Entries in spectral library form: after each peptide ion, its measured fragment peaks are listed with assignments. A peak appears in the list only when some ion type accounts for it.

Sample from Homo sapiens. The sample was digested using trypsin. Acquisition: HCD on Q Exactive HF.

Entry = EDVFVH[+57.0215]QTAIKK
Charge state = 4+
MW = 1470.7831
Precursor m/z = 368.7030
#mass/charge	Relative	annotation
101.1073	3	imm(K)
102.0553	5	a1+
120.0810	100	imm(F)
129.1024	69	y1-H2O+
130.0863	18	y1-NH3+
147.1128	33	y1+
187.1077	43	internal DV-CO
194.6496	3	y3++
215.1019	4	internal DV
219.1492	28	internal VF-CO
227.0664	12	b2-H2O+
242.1853	6	internal IK
247.1431	4	internal VF
257.1961	6	y2-H2O+
275.2079	19	y2+
294.1561	20	internal VH[+57.0215]
294.8431	4	y7+++
323.1464	6	internal H[+57.0215]Q
327.8653	15	y8+++
376.8891	15	y9+++
388.2928	8	y3+
422.2152	6	internal VH[+57.0215]Q
432.7567	6	y7-H2O++
433.2522	5	y7-NH3++
441.2249	7	internal FVH[+57.0215]
441.7618	35	y7++
459.3287	8	y4+
482.2891	3	y8-H2O++
482.7834	5	y8-NH3++
491.2951	32	y8++
523.2628	3	internal VH[+57.0215]QT
555.8271	3	y9-H2O++
560.3733	4	y5+
564.8292	31	y9++
569.2828	5	internal FVH[+57.0215]Q
688.4329	6	y6+
882.5194	3	y7+
END
Match confidence: 0.90

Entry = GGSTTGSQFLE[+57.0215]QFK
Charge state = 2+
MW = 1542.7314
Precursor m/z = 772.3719
#mass/charge	Relative	annotation
101.0716	26	imm(Q)
120.0810	75	imm(F)
129.1026	90	y1-H2O+
130.0866	32	y1-NH3+
147.1128	69	y1+
159.0766	40	internal TG
184.0717	26	b3-H2O+
202.0820	33	b3+
216.0980	33	internal SQ
273.1200	17	internal GSQ
276.1699	14	y2-H2O+
285.1211	61	b4-H2O+
294.1802	60	y2+
386.1682	32	b5-H2O+
404.2292	47	y3-H2O+
405.2161	33	y3-NH3+
422.2410	58	y3+
533.2727	32	y8-H2O++
608.3047	63	y4+
612.3033	17	y10-H2O++
721.3926	57	y5+
868.4554	57	y6+
996.5122	27	y7+
1083.5424	31	y8+
1123.5391	14	y9-NH3+
1140.5636	100	y9+
1241.6124	37	y10+
END
Match confidence: 0.90

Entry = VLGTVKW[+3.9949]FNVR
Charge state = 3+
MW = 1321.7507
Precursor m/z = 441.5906
#mass/charge	Relative	annotation
120.0811	64	imm(F)
175.1190	33	y1+
185.1651	97	a2+
213.1600	25	b2+
388.2291	15	y3+
427.2399	21	y6++
535.3002	46	y4+
546.8040	20	y9-H2O++
547.2913	14	y9-NH3++
555.8107	52	y9++
612.3552	15	y10++
708.3356	13	y5-NH3+
725.3713	100	y5+
853.4665	35	y6+
END
Match confidence: 0.90